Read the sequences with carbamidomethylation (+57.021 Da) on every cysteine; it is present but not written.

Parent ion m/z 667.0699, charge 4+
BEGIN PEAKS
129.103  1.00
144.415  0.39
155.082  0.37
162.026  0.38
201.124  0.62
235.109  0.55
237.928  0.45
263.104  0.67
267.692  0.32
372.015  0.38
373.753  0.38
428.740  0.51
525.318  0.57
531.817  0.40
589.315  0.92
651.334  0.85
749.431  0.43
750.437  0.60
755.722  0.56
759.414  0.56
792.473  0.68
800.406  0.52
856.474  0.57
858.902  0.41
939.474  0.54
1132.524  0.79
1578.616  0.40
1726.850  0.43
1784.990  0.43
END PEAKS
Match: DFLQGRM[Oxidation]PGNPYSSNEPGIGPLM[Oxidation]R
Match probability: 0.60
Measured neutral mass: 2664.250 Da
Interpreted peaks: 235.11 [a2], 263.10 [b2], 428.74 [y8^2], 525.32 [y5-CH4SO], 589.32 [y5], 759.41 [y7], 792.47 [y8-CH4SO], 800.41 [b7-CH4SO], 856.47 [y8], 1132.52 [b10]

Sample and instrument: Digested with Asp-N. Instrument: Orbitrap Exploris 480 (fragmentation by HCD).